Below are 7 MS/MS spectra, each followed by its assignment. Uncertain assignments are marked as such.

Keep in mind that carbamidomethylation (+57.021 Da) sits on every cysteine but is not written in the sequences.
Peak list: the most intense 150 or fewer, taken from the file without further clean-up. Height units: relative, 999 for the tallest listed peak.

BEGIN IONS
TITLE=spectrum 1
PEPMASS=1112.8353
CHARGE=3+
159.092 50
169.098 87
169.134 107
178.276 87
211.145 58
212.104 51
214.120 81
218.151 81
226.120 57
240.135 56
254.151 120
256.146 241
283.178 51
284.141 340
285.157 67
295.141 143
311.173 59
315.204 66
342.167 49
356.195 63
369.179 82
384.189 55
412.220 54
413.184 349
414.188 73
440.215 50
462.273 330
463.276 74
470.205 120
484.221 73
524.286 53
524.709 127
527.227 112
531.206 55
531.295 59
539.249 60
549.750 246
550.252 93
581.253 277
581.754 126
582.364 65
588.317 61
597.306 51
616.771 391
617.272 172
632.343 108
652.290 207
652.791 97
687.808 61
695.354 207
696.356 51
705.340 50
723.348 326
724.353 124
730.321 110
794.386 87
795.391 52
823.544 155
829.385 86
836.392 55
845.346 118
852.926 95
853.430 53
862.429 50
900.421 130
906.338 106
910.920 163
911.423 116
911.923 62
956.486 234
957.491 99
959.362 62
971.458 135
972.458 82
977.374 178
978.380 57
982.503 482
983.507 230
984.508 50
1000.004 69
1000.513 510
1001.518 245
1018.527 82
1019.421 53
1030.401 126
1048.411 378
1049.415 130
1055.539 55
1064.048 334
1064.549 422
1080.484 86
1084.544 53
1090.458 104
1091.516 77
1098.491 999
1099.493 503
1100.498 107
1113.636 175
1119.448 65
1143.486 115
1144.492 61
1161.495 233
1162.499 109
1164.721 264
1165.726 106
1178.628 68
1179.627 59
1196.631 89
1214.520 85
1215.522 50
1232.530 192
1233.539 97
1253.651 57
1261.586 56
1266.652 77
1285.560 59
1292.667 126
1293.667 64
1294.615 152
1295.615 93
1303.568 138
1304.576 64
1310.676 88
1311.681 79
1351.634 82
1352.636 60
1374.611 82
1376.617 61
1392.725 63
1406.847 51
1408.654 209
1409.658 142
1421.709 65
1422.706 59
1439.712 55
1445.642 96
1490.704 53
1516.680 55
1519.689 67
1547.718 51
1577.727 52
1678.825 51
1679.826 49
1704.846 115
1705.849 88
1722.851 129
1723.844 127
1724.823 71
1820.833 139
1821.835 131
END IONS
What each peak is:
m/z 218.15: y2 +AK
m/z 462.27: y4 +PF
m/z 730.32: y6 +TS[Phospho]
m/z 845.35: y7 +D
m/z 1098.49: y10 +PGV
m/z 549.75: y10^2
m/z 1294.62: y12 +PV
m/z 1351.63: y13 +G
m/z 1408.65: y14 +G
m/z 1820.83: y17 +PWE
m/z 910.92: y17^2
m/z 531.21: b6
m/z 977.37: b10
m/z 1048.41: b11 +A
m/z 1161.50: b12 +L
m/z 1232.53: b13 +A
m/z 1303.57: b14 +A
m/z 1374.61: b15 +A
m/z 1445.64: b16 +A
m/z 1516.68: b17 +A
m/z 531.30: y5-H3PO4
m/z 632.34: y6-H3PO4
m/z 1000.51: y10-H3PO4
m/z 1080.48: y10-H2O
m/z 1196.63: y12-H3PO4
m/z 1253.65: y13-H3PO4
m/z 1310.68: y14-H3PO4
m/z 1439.71: y15-H3PO4
m/z 1519.69: y15-H2O
m/z 1722.85: y17-H3PO4
m/z 212.10: b3-H2O
m/z 959.36: b10-H2O
m/z 1030.40: b11-H2O
m/z 1143.49: b12-H2O
m/z 1214.52: b13-H2O
m/z 1285.56: b14-H2O
m/z 169.10: int(AP)
m/z 214.12: int(AAA)
m/z 240.14: int(AAP)
m/z 254.15: int(GPV)
m/z 256.15: int(PW-CO)
m/z 284.14: int(PW)
m/z 285.16: int(AAAA)
m/z 311.17: int(AAAP)
m/z 369.18: int(PGVD)
m/z 413.18: int(PWE)
m/z 470.21: int(PWEG)
m/z 484.22: int(APWE)
m/z 527.23: int(PWEGG)
m/z 159.09: W immonium
m/z 414.19: int(PWE) M+1
m/z 463.28: y4 M+1
m/z 550.25: y10^2 M+1
m/z 911.42: y17^2 M+1
m/z 911.92: y17^2 M+2
m/z 978.38: b10 M+1
m/z 1001.52: y10-H3PO4 M+1
m/z 1049.42: b11 M+1
m/z 1099.49: y10 M+1
m/z 1100.50: y10 M+2
m/z 1144.49: b12-H2O M+1
m/z 1162.50: b12 M+1
m/z 1215.52: b13-H2O M+1
m/z 1233.54: b13 M+1
m/z 1295.62: y12 M+1
m/z 1304.58: b14 M+1
m/z 1311.68: y14-H3PO4 M+1
m/z 1352.64: y13 M+1
m/z 1409.66: y14 M+1
m/z 1723.84: y17-H3PO4 M+1
m/z 1724.82: y17-H3PO4 M+2
m/z 1821.84: y17 M+1
Peptide matches:
#1 AASGEDSTEEALAAAAAPWEGGPVPGVDTS[Phospho]PFAK	95%

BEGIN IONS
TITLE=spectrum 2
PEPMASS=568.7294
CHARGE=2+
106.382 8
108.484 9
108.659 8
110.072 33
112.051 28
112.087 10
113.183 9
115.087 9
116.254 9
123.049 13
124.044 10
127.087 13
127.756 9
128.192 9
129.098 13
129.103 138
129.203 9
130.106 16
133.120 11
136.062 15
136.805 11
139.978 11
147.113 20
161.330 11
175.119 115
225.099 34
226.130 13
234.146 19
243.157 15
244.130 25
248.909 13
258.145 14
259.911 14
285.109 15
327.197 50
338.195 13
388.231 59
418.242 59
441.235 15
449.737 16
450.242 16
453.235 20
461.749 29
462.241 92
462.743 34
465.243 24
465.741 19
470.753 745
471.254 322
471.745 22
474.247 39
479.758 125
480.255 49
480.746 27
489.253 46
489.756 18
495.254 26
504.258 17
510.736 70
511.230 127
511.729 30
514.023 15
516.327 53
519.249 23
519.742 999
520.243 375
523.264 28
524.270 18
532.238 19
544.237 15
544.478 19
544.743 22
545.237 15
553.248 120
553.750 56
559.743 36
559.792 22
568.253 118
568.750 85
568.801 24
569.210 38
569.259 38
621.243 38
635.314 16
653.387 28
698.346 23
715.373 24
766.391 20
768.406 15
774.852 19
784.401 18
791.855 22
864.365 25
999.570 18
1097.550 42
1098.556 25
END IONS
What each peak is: no assignments
Peptide matches: unidentified

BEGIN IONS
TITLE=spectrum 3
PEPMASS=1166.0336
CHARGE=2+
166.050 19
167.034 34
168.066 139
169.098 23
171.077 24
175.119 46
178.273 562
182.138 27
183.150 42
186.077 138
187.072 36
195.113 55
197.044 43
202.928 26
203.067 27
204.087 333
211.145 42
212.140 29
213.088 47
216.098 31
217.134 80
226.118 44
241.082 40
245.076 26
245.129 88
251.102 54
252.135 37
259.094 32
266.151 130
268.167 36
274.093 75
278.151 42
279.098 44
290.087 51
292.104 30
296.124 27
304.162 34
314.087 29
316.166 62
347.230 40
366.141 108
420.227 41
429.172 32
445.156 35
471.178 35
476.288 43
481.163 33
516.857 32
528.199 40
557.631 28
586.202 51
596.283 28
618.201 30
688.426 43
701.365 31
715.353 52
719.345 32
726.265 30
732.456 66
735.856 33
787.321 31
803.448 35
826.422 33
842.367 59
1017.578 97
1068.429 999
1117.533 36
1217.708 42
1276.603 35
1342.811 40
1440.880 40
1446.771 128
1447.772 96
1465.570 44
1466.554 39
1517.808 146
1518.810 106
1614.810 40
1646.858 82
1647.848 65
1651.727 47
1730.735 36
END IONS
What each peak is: no assignments
Peptide matches: no peptide assigned

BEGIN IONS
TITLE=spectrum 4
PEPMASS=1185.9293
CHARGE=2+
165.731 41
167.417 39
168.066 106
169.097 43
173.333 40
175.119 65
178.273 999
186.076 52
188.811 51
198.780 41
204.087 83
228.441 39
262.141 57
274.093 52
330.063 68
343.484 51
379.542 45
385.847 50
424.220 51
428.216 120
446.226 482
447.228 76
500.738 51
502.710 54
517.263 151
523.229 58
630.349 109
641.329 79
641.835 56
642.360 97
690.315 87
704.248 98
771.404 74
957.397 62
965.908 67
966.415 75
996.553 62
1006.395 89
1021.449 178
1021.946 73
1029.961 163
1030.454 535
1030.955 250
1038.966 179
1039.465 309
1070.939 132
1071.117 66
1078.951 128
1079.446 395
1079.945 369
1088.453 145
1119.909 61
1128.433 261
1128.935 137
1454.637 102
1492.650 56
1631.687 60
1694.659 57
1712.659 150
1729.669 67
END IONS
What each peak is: no assignments
Peptide matches: none found

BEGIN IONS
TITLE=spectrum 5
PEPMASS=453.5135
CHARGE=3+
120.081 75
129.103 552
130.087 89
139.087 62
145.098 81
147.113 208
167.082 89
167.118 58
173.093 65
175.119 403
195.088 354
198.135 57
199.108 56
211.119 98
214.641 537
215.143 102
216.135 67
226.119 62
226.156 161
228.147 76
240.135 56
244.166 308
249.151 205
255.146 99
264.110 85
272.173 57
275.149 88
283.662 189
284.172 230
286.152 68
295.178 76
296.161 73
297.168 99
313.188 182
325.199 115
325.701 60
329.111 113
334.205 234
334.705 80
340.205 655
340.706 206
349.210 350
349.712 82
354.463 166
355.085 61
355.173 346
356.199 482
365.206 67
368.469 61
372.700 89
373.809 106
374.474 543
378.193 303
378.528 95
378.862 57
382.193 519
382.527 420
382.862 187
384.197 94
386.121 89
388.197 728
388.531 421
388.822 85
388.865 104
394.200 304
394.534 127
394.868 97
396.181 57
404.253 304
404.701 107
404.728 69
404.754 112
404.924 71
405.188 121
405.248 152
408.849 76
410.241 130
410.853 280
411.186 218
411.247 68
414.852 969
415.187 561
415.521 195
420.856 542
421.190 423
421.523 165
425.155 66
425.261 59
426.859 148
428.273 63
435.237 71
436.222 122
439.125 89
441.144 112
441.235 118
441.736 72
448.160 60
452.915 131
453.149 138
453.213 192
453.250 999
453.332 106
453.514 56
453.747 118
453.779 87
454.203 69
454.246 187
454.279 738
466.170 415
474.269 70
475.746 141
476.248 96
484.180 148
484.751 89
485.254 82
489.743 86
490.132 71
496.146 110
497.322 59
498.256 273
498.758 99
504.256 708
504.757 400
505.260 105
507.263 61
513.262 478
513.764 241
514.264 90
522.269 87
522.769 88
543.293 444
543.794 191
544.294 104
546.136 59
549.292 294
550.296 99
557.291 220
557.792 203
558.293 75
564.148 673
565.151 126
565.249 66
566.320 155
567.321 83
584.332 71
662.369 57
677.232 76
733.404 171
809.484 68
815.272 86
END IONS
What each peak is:
m/z 175.12: y1 +R
m/z 428.27: y3 +PR
m/z 214.64: y3^2
m/z 388.82: y9^3
m/z 195.09: b2 +HG
m/z 564.15: b5 +S[Phospho]SD
m/z 677.23: b6 +I
m/z 249.15: y4-H3PO4^2
m/z 584.33: y5-H3PO4
m/z 349.21: y6-H3PO4^2
m/z 264.11: b3-H3PO4
m/z 466.17: b5-H3PO4
m/z 546.14: b5-H2O
m/z 420.86: p-H3PO4^3
m/z 453.51: p^3
m/z 215.14: y3^2 M+1
m/z 349.71: y6-H3PO4^2 M+1
m/z 421.19: p-H3PO4^3 M+1
m/z 421.52: p-H3PO4^3 M+2
m/z 565.15: b5 M+1
Peptide matches:
#1 HGS[Phospho]SDISS[Phospho]PRR	60%
#2 HGSS[Phospho]DISS[Phospho]PRR	35%
Positional isomers that this scan does not fully resolve.

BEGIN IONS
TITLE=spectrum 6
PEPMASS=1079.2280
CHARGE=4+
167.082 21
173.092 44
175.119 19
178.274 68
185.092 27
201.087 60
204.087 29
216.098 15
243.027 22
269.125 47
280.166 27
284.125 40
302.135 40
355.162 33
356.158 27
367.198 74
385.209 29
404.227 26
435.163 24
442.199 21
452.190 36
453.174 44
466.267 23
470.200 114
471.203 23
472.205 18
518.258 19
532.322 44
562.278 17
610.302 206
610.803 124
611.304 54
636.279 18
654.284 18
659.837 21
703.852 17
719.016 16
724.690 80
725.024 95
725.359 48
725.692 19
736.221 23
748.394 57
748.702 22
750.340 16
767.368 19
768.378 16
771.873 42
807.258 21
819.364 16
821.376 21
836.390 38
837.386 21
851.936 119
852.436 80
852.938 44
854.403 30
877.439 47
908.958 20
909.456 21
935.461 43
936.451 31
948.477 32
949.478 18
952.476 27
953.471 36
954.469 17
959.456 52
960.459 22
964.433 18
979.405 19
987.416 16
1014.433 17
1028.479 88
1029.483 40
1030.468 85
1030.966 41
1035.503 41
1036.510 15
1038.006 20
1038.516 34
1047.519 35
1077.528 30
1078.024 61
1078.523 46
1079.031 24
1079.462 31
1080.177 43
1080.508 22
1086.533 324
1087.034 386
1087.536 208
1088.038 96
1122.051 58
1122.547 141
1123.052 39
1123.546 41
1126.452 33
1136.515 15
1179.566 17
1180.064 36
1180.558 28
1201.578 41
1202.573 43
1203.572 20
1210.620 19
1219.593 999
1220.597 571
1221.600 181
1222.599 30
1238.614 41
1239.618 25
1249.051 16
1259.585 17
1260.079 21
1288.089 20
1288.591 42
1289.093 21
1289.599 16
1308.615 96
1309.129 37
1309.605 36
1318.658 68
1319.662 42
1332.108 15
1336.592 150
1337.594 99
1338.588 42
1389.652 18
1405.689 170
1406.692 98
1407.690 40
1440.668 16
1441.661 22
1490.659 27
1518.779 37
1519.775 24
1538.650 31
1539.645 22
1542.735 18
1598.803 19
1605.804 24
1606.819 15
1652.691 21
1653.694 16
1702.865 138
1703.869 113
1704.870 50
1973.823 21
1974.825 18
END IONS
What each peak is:
m/z 175.12: y1 +R
m/z 404.23: y3 +QT
m/z 532.32: y4 +K
m/z 748.39: y6 +SE
m/z 877.44: y7 +E
m/z 948.48: y8 +A
m/z 1035.50: y9 +S
m/z 518.26: y9^2
m/z 1122.55: y10 +S
m/z 1219.59: y11 +P
m/z 610.30: y11^2
m/z 1318.66: y12 +V
m/z 659.84: y12^2
m/z 1405.69: y13 +S
m/z 1518.78: y14 +L
m/z 1605.80: y15 +S
m/z 1702.87: y16 +P
m/z 851.94: y16^2
m/z 908.96: y17^2 +N
m/z 952.48: y18^2 +S
m/z 1038.01: y20^2 +GN
m/z 1086.53: y21^2 +P
m/z 724.69: y21^3
m/z 1122.05: y22^2 +A
m/z 1179.57: y23^2 +D
m/z 1259.59: y24^2 +C
m/z 1288.09: y25^2 +G
m/z 964.43: y28^3 +DNS
m/z 201.09: b2 +AE
m/z 302.14: b3 +T
m/z 959.46: b9
m/z 1126.45: b10 +S[Phospho]
m/z 1336.59: b12 +PI
m/z 1538.65: b14 +SD
m/z 1652.69: b15 +N
m/z 1201.58: y11-H2O
m/z 1202.57: y11-NH3
m/z 1077.53: y21-H2O^2
m/z 284.13: b3-H2O
m/z 355.16: b4-H2O
m/z 442.20: b5-H2O
m/z 1028.48: b10-H3PO4
m/z 1238.61: b12-H3PO4
m/z 1440.67: b14-H3PO4
m/z 821.38: b16-H3PO4^2
m/z 1973.82: b19-H3PO4
m/z 987.42: b19-H3PO4^2
m/z 173.09: a2
m/z 1308.62: a12
m/z 167.08: int(PS-H2O)
m/z 185.09: int(PS)
m/z 216.10: int(SQ)
m/z 269.13: int(PGN)
m/z 356.16: int(PGNS)
m/z 385.21: int(PSLS)
m/z 470.20: int(PGNSN)
m/z 472.21: int(PSSAE)
m/z 471.20: int(PGNSN) M+1
m/z 610.80: y11^2 M+1
m/z 611.30: y11^2 M+2
m/z 725.02: y21^3 M+1
m/z 725.36: y21^3 M+2
m/z 725.69: y21^3 M+3
m/z 852.44: y16^2 M+1
m/z 852.94: y16^2 M+2
m/z 909.46: y17^2 M+1
m/z 949.48: y8 M+1
m/z 960.46: b9 M+1
m/z 1029.48: b10-H3PO4 M+1
m/z 1036.51: y9 M+1
m/z 1038.52: y20^2 M+1
m/z 1078.02: y21-H2O^2 M+1
m/z 1078.52: y21-H2O^2 M+2
m/z 1079.03: y21-H2O^2 M+3
m/z 1087.03: y21^2 M+1
m/z 1087.54: y21^2 M+2
m/z 1088.04: y21^2 M+3
m/z 1123.55: y10 M+1
m/z 1180.06: y23^2 M+1
m/z 1180.56: y23^2 M+2
m/z 1203.57: y11-NH3 M+1
m/z 1220.60: y11 M+1
m/z 1221.60: y11 M+2
m/z 1222.60: y11 M+3
m/z 1239.62: b12-H3PO4 M+1
m/z 1260.08: y24^2 M+1
m/z 1288.59: y25^2 M+1
m/z 1289.09: y25^2 M+2
m/z 1289.60: y25^2 M+3
m/z 1309.61: a12 M+1
m/z 1319.66: y12 M+1
m/z 1337.59: b12 M+1
m/z 1338.59: b12 M+2
m/z 1406.69: y13 M+1
m/z 1407.69: y13 M+2
m/z 1441.66: b14-H3PO4 M+1
m/z 1519.78: y14 M+1
m/z 1539.65: b14 M+1
m/z 1606.82: y15 M+1
m/z 1653.69: b15 M+1
m/z 1703.87: y16 M+1
m/z 1704.87: y16 M+2
m/z 1974.83: b19-H3PO4 M+1
Peptide matches:
#1 AETASQSQRS[Phospho]PISDNSGCDAPGNSNPSLSVPSSAESEKQTR	85%
#2 AETASQS[Phospho]QRSPISDNSGCDAPGNSNPSLSVPSSAESEKQTR	10%
Positional isomers that this scan does not fully resolve.

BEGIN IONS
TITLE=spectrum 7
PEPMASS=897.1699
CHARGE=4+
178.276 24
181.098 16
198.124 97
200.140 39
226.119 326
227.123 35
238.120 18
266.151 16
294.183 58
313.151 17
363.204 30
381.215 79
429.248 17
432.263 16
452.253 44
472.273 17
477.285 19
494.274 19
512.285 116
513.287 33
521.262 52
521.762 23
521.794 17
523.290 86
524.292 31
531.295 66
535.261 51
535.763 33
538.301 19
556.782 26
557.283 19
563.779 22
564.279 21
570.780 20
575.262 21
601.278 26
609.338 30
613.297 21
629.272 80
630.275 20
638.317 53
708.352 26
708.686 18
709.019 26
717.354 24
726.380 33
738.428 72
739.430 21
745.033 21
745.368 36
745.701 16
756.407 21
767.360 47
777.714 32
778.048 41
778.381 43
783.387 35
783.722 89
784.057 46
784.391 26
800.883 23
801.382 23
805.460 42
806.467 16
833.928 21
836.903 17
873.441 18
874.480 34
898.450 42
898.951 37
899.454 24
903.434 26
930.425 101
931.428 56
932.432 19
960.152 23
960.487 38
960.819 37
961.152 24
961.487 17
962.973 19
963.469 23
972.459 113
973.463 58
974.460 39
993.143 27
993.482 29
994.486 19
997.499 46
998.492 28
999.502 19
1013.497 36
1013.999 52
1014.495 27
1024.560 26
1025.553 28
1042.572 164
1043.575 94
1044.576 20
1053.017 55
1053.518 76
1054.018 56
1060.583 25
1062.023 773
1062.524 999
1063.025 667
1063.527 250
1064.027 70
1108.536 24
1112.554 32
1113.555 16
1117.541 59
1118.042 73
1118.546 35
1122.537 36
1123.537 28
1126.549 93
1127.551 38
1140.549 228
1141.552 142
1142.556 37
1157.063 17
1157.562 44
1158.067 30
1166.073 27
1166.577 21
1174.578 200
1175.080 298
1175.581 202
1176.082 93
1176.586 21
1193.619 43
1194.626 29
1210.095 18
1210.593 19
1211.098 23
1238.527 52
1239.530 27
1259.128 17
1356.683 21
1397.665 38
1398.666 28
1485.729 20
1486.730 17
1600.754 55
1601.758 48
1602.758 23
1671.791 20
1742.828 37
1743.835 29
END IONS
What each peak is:
m/z 294.18: y2 +FK
m/z 381.22: y3 +S
m/z 452.25: y4 +A
m/z 523.29: y5 +A
m/z 638.32: y6 +D
m/z 767.36: y7 +E
m/z 930.43: y8 +Y
m/z 1126.55: y10 +PV
m/z 563.78: y10^2
m/z 1397.67: y13 +PSS
m/z 833.93: y15^2 +RL
m/z 962.97: y17^2 +EE
m/z 1013.50: y18^2 +T
m/z 1062.02: y19^2 +P
m/z 708.35: y19^3
m/z 1174.58: y21^2 +PQ
m/z 783.39: y21^3
m/z 1210.10: y22^2 +A
m/z 200.14: b2 +AK
m/z 429.25: b4 +TQ
m/z 903.43: b8
m/z 1238.53: b11 +S[Phospho]PA
m/z 363.20: y3-H2O
m/z 1108.54: y10-H2O
m/z 1053.02: y19-H2O^2
m/z 1117.54: y20-NH3^2
m/z 1166.07: y21-NH3^2
m/z 512.29: b5-H3PO4
m/z 609.34: b6-H3PO4
m/z 805.46: b8-H3PO4
m/z 972.46: b9-H3PO4
m/z 535.26: b10-H3PO4^2
m/z 1140.55: b11-H3PO4
m/z 570.78: b11-H3PO4^2
m/z 198.12: int(PQ-CO)
m/z 226.12: int(PQ)
m/z 266.15: int(PAP)
m/z 613.30: int(PTEER)
m/z 629.27: int(PPVS[Phospho]PA)
m/z 726.38: int(PTEERL)
m/z 227.12: int(PQ) M+1
m/z 513.29: b5-H3PO4 M+1
m/z 524.29: y5 M+1
m/z 535.76: b10-H3PO4^2 M+1
m/z 564.28: y10^2 M+1
m/z 630.28: int(PPVS[Phospho]PA) M+1
m/z 708.69: y19^3 M+1
m/z 709.02: y19^3 M+2
m/z 783.72: y21^3 M+1
m/z 784.06: y21^3 M+2
m/z 784.39: y21^3 M+3
m/z 806.47: b8-H3PO4 M+1
m/z 931.43: y8 M+1
m/z 932.43: y8 M+2
m/z 963.47: y17^2 M+1
m/z 973.46: b9-H3PO4 M+1
m/z 974.46: b9-H3PO4 M+2
m/z 1014.00: y18^2 M+1
m/z 1014.50: y18^2 M+2
m/z 1053.52: y19-H2O^2 M+1
m/z 1054.02: y19-H2O^2 M+2
m/z 1062.52: y19^2 M+1
m/z 1063.03: y19^2 M+2
m/z 1063.53: y19^2 M+3
m/z 1118.04: y20-NH3^2 M+1
m/z 1118.55: y20-NH3^2 M+2
m/z 1127.55: y10 M+1
m/z 1141.55: b11-H3PO4 M+1
m/z 1142.56: b11-H3PO4 M+2
m/z 1166.58: y21-NH3^2 M+1
m/z 1175.08: y21^2 M+1
m/z 1175.58: y21^2 M+2
m/z 1176.08: y21^2 M+3
m/z 1210.59: y22^2 M+1
m/z 1211.10: y22^2 M+2
m/z 1239.53: b11 M+1
m/z 1398.67: y13 M+1
Peptide matches:
#1 AKTQT[Phospho]PPVS[Phospho]PAPQPTEERLPSSPVYEDAASFK	98%

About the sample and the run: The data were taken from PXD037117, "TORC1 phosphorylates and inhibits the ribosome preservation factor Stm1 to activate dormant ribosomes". The study's record names Saccharomyces cerevisiae and Homo sapiens. Instrument | Orbitrap Fusion Lumos.